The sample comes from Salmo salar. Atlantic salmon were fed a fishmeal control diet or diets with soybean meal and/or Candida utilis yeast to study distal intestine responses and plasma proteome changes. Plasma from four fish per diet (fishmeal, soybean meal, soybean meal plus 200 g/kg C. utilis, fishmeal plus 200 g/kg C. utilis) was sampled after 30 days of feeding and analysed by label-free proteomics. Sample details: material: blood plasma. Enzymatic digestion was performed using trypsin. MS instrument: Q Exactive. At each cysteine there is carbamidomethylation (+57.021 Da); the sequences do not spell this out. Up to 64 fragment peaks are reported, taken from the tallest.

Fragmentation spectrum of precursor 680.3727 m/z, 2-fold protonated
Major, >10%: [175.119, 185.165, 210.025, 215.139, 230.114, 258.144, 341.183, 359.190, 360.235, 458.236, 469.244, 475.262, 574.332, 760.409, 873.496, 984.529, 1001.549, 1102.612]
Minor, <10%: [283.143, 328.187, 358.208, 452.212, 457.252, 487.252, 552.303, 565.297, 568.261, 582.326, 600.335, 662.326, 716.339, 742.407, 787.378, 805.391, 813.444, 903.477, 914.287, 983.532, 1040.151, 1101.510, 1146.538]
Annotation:
  175.119 y1
  360.235 y3
  475.262 y4
  574.332 y5
  760.409 y6
  873.496 y7
  1001.549 y8
  1102.612 y9
  258.144 b3
  359.190 b4
  487.252 b5
  600.335 b6
  457.252 y4-H2O
  458.236 y4-NH3
  984.529 y8-NH3
  341.183 b4-H2O
  469.244 b5-H2O
  582.326 b6-H2O
  215.139 internal-LT
  230.114 internal-TQ
Best match: SGLTQLWVN[+0.9840]GKR 0.98
Modifications: deamidation on N9
Elemental formula: C60H98N18O18
Calculated mass: 1358.7306 Da
Share of listed intensity explained: 83%
Bond coverage: 8 of 11
Neutral mass: 1358.731 Da
Order not fixed by the main ion series: S1-L3, G10-K11